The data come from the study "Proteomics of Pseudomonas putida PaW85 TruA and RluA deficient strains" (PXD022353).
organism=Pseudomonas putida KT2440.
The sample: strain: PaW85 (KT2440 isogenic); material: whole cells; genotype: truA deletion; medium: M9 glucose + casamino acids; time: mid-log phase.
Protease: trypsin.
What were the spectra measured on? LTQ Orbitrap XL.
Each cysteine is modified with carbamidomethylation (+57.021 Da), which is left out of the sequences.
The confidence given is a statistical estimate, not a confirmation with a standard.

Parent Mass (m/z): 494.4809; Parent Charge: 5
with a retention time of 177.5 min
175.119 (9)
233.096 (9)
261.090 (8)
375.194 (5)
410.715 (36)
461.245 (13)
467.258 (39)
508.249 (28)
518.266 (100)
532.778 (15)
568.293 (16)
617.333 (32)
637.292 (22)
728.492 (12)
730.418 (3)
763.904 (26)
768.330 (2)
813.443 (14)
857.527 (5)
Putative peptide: IALKDAGIDASKIDDVILVGGQTR 0.90
Calculated mass: 2467.3646 Da
From protein: Chaperone protein DnaK (dnaK, Q88DU2)
Measured neutral mass: 2467.368 Da
Order not fixed by the main ion series: I1-D15, G21-T23
Fragment assignments: 175.119 [y1+]; 461.245 [y4+]; 518.266 [y5+]; 617.333 [y6+]; 730.418 [y7+]; 763.904 [b15++]; 813.443 [b16++]